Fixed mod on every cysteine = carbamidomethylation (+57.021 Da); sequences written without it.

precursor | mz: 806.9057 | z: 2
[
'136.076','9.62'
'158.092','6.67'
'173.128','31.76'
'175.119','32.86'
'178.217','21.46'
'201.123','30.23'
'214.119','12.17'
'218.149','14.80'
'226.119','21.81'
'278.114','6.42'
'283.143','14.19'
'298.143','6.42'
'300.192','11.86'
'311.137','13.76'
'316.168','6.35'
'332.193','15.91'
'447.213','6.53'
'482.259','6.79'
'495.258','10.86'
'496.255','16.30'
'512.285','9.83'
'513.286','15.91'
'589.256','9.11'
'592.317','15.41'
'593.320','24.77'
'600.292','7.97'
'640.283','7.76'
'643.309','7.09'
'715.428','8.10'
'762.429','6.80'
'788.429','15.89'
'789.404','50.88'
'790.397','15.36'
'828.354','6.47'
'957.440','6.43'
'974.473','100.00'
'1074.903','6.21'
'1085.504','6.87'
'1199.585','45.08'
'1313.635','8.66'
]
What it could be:
1) SLVNPQPSNGHFSTK (0.90)
Modified residues: none | Theoretical neutral mass: 1611.8005 Da | Explained intensity: 47% | Backbone bonds with an ion: 6 of 14 | Source protein: Leucine--tRNA ligase, cytoplasmic (LARS1, Q9P2J5) | Taxon: Homo sapiens | Neutral mass: 1611.797 Da | Termini: one end was not made by the enzyme | Residues whose order the peaks leave open: S1-L2, P5-Q6, P7-S8, N9-H11, F12-K15
Annotated peaks:
[
'136.076','9.62' [?]
'158.092','6.67' [?]
'173.128','31.76' [a2+]
'175.119','32.86' [?]
'178.217','21.46' [?]
'201.123','30.23' [b2+]
'214.119','12.17' [internal-VN]
'218.149','14.80' [?]
'226.119','21.81' [internal-PQ]
'278.114','6.42' [?]
'283.143','14.19' [?]
'298.143','6.42' [?]
'300.192','11.86' [b3+]
'311.137','13.76' [?]
'316.168','6.35' [?]
'332.193','15.91' [?]
'447.213','6.53' [?]
'482.259','6.79' [y4+]
'495.258','10.86' [?]
'496.255','16.30' [?]
'512.285','9.83' [?]
'513.286','15.91' [?]
'589.256','9.11' [?]
'592.317','15.41' [?]
'593.320','24.77' [?]
'600.292','7.97' [y11++]
'640.283','7.76' [internal-PSNGHF]
'643.309','7.09' [?]
'715.428','8.10' [?]
'762.429','6.80' [?]
'788.429','15.89' [?]
'789.404','50.88' [?]
'790.397','15.36' [y7+]
'828.354','6.47' [?]
'957.440','6.43' [y9-NH3+]
'974.473','100.00' [y9+]
'1074.903','6.21' [?]
'1085.504','6.87' [y10-NH3+]
'1199.585','45.08' [y11+]
'1313.635','8.66' [y12+]
]

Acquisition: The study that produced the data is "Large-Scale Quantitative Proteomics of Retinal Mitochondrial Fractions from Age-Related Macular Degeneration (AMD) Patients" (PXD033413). Material from Homo sapiens was analysed. Sample conditions: material: retinal pigment epithelium, organelle-enriched fraction; clinical group: early AMD (Minnesota Grading System stage 2). Digestion: trypsin. The instrument used was Orbitrap Fusion Lumos.